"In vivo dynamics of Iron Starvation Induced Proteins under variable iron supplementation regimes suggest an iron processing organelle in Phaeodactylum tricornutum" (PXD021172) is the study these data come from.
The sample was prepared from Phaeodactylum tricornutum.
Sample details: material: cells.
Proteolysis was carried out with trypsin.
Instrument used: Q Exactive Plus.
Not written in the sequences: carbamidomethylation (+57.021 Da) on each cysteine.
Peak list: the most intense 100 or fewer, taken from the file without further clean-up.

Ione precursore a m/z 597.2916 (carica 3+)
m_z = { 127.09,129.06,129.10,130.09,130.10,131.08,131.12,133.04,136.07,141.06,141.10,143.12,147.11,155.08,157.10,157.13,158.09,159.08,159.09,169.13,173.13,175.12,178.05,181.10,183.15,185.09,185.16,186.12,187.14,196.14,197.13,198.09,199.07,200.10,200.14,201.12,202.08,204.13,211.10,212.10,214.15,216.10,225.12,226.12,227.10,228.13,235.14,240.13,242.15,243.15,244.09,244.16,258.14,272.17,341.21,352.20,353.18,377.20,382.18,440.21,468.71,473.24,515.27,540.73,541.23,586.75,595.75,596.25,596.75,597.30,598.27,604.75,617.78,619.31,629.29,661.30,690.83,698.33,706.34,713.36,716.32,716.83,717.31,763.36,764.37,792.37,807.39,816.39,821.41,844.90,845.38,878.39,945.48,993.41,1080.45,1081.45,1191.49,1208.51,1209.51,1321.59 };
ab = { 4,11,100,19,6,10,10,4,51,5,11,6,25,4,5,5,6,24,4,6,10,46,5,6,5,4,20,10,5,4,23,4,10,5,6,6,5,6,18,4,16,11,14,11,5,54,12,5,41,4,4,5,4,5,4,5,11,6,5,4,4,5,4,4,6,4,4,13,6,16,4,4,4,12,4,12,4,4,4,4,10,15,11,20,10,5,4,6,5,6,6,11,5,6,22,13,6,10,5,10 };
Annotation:
175.12 y1
619.31 y5
706.34 y6
763.36 y7
382.18 y7(2+)
878.39 y8
993.41 y9
1080.45 y10
540.73 y10(2+)
1208.51 y11
604.75 y11(2+)
1321.59 y12
661.30 y12(2+)
228.13 b2
341.21 b3
158.09 y1-NH3
1191.49 y11-NH3
716.32 y13-H2O(2+)
211.10 b2-NH3
200.14 a2
716.83 y13-H2O(2+) isotope
764.37 y7 isotope
1081.45 y10 isotope
1209.51 y11 isotope
Peptide call: VQIQIQSDDGSSNKDR
Conf.: almost certain, 99%
Elemental formula: C71H120N24O30; Precursor error: -4.0 ppm; Share of listed intensity explained: 30%; Bonds covered: 11 of 15; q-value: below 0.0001